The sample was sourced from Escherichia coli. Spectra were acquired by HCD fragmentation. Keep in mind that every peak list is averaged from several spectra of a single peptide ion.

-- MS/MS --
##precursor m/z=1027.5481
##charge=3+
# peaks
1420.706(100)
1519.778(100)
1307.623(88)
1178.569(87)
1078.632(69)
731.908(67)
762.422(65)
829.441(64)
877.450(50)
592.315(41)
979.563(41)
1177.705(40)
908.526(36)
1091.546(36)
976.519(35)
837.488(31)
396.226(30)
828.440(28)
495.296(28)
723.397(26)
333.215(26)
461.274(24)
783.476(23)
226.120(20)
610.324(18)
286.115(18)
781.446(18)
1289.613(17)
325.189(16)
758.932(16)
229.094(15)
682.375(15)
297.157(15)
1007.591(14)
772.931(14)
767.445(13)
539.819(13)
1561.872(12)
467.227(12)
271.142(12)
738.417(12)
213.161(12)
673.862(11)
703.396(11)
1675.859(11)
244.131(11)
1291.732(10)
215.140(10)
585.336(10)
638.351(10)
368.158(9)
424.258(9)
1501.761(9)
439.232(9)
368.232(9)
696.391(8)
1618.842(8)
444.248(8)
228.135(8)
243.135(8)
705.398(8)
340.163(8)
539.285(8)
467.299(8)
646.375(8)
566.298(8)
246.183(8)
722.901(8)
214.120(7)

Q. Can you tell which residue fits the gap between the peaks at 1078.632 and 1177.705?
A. The match is valine (V): gap 99.073, residue mass 99.068.

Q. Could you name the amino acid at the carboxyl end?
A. K, that is, lysine.

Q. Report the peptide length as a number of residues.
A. Number of residues: 30.

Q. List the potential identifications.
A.
- APQVVDKVAAVVNNGVVLESDVDGLMQSVK | 99%

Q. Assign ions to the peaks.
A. y2 = 246.183 | y3 = 333.215 | y4 = 461.274 | y5 = 592.315 | y6 = 705.398 | y7 = 762.422 | y8 = 877.450 | y8^2 = 439.232 | y9 = 976.519 | y10 = 1091.546 | y11 = 1178.569 | y12 = 1307.623 | y13 = 1420.706 | y14 = 1519.778 | y15 = 1618.842 | y16 = 1675.859 | b3 = 297.157 | b4 = 396.226 | b5 = 495.296 | b6 = 610.324 | b7 = 738.417 | b8 = 837.488 | b9 = 908.526 | b10 = 979.563 | b11 = 1078.632 | b11^2 = 539.819 | b12 = 1177.705 | b13^2 = 646.375 | b14^2 = 703.396 | b15^2 = 731.908 | b16 = 1561.872 | b16^2 = 781.446 | y4-NH3 = 444.248 | y12-H2O = 1289.613 | y14-H2O = 1501.761 | b15-H2O^2 = 722.901 | b15-NH3^2 = 723.397 | b16-NH3^2 = 772.931 | a4 = 368.232 | a5 = 467.299 | internal VL = 213.161 | internal VN = 214.120 | internal LE-CO = 215.140 | internal PQ = 226.120 | internal QV = 228.135 | internal NN = 229.094 | internal LE = 243.135 | internal DK = 244.131 | internal NGV = 271.142 | internal NNG = 286.115 | internal PQV = 325.189 | internal PQVV = 424.258 | internal PQVVD = 539.285

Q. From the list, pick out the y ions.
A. y2, y3, y4, y5, y6, y7, y8, y9, y10, y11, y12, y13, y14, y15 and y16.

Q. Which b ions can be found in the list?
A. b3, b4, b5, b6, b7, b8, b9, b10, b11, b12, b13, b14, b15 and b16.

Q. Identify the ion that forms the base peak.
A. Ion: y13. m/z: 1420.706. Corresponds to the last 13 residues (LESDVDGLMQSVK), charge 1+.